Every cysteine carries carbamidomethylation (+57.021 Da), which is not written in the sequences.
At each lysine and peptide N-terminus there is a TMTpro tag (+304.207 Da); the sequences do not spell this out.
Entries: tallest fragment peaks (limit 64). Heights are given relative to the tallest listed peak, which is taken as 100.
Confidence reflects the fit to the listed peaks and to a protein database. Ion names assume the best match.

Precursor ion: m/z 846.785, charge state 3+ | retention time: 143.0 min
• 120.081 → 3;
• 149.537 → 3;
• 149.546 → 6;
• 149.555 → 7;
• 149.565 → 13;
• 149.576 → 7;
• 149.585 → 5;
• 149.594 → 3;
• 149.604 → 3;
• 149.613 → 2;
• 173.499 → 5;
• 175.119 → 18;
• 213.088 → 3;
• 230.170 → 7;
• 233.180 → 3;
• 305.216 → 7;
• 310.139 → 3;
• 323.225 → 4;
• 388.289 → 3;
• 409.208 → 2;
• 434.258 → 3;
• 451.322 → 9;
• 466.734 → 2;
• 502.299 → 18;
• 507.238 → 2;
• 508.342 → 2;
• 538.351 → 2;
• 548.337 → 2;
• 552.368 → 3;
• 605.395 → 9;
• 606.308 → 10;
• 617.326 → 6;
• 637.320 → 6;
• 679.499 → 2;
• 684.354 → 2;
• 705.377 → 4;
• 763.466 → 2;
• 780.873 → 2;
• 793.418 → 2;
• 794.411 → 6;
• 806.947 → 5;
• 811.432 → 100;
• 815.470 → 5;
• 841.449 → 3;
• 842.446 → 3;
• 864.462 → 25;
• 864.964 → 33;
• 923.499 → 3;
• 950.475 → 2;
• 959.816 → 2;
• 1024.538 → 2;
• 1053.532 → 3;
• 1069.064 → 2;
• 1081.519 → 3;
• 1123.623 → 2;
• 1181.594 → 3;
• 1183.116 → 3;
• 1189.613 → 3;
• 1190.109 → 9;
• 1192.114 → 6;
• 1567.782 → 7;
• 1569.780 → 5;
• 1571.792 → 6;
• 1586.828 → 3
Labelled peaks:
811.432	y7
864.964	b11++ iso1
864.462	b11++
175.119	y1
502.299	y4
606.308	b3
305.216	whole tag
617.326	y5
637.320	PPDVLD internal
794.411	y7-NH3
806.947	b10++
705.377	b4
1081.519	b8
434.258	b1
310.139	DPP internal
213.088	DP internal
793.418	y7-H2O
1024.538	y16++
548.337	KD internal
950.475	b7
409.208	PPDV internal
Candidates:
1) EGDVTSGMVKDPPDVLDR [firm, 99%]
Modified residues: only the fixed ones
Chemical formula: C96[13C]14H182N24[15N]4O37S
Explained intensity: 59%
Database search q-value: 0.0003
Protein: Zinc finger RNA-binding protein (Zfr, O88532)
Protein's organism: Mus musculus
Stretches of unproven order: T5-G7, V9-K10, V15-D17

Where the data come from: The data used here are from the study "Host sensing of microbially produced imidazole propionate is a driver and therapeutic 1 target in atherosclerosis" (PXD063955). Species sampled: Mus musculus. The protease used was trypsin. The measurements used Orbitrap Fusion as the mass spectrometer and HCD for fragmentation.